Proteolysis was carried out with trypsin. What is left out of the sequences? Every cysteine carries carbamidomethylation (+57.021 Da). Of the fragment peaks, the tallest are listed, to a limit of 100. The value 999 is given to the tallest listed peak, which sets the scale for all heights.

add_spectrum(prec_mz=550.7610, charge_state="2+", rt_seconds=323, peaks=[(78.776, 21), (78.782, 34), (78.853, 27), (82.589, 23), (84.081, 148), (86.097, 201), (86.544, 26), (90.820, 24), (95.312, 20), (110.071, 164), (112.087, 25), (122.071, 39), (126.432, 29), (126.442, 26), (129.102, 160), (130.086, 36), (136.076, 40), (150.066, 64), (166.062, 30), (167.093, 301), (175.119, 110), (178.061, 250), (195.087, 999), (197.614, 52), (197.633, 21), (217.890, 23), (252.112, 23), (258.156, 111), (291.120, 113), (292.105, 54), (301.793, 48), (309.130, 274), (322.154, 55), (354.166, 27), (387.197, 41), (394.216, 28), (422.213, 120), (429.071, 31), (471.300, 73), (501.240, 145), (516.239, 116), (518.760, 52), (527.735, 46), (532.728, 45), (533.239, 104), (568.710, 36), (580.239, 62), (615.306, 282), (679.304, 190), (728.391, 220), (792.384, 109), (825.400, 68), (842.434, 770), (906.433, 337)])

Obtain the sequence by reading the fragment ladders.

The precursor sits at m/z 550.7610 with charge 2+, so the neutral mass is 1099.507 Da.

y ions in order from the C-terminus, measured from water plus a proton (19.018):
y1 175.119: +156.101 = R
y2 322.154: +147.035 = M(+15.99)
y4 580.239: +258.085 = perhaps E + E
y5 679.304: +99.065 = V
y6 792.384: +113.080 = L/I
y7 906.433: +114.049 = N
From the last y ion to the whole peptide (MH+): 194.08 = tentatively G + H, order unknown

b series, N-terminal end first, starting from the mass of a proton (1.007):
b2 195.087: +194.080 = tentatively G + H, order unknown
b3 309.130: +114.043 = N
b4 422.213: +113.083 = L/I

Partial sequence: {194.080}NLV{258.085}M[Oxidation]R. Read L as L or I.

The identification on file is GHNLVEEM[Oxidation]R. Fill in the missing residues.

194.080: GH, 194.080 by calculation
258.085: EE, 258.085 by calculation
Calculated mass 1099.508 Da; observed 1099.507 Da.

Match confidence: 0.99
Interpreted peaks: 86.097: immonium L/I, 110.071: immonium H, 112.087: immonium R-NH3, 167.093: a2, 175.119: y1, 195.087: b2, 258.156: y2-CH4SO, 291.120: b3-H2O, 292.105: b3-NH3, 309.130: b3, 322.154: y2, 387.197: y3-CH4SO, 394.216: a4, 422.213: b4, 516.239: y4-CH4SO, 518.760: precursor-CH4SO^2, 580.239: y4, 615.306: y5-CH4SO, 679.304: y5, 728.391: y6-CH4SO, 792.384: y6, 842.434: y7-CH4SO, 906.433: y7